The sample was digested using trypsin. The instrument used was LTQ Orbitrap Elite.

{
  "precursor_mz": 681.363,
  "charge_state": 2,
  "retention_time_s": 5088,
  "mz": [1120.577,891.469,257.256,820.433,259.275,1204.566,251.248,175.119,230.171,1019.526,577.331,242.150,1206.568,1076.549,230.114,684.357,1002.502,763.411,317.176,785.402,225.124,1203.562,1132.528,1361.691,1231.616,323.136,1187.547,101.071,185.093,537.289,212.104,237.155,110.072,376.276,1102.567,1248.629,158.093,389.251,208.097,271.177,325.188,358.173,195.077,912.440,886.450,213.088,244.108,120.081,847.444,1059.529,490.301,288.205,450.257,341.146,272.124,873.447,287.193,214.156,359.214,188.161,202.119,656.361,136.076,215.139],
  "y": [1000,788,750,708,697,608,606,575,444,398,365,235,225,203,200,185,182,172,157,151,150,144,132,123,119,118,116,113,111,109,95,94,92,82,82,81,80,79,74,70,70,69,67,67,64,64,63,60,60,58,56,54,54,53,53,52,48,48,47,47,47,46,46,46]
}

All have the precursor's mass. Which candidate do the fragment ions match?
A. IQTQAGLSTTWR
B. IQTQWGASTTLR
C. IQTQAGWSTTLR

The answer is IQTQAGWSTTLR, option C. b and y ions matched in the spectrum: 8 for A, 11 for B and 13 for C.

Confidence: near certain, 99%
Marked peaks: {"1120.58": "y10", "891.47": "y8", "820.43": "y7", "175.12": "y1", "1019.53": "y9", "577.33": "y5", "242.15": "b2", "230.11": "internal QT", "1002.50": "y9-NH3", "763.41": "y6", "785.40": "b7", "225.12": "b2-NH3", "1231.62": "y11-NH3", "101.07": "immonium Q", "212.10": "internal QT-H2O", "1102.57": "y10-H2O", "1248.63": "y11", "158.09": "y1-NH3", "389.25": "y3", "271.18": "y2-NH3", "325.19": "b3-H2O", "358.17": "internal QTQ", "244.11": "internal GW", "490.30": "y4", "288.21": "y2", "214.16": "a2", "202.12": "internal QT-CO", "215.14": "internal TL"}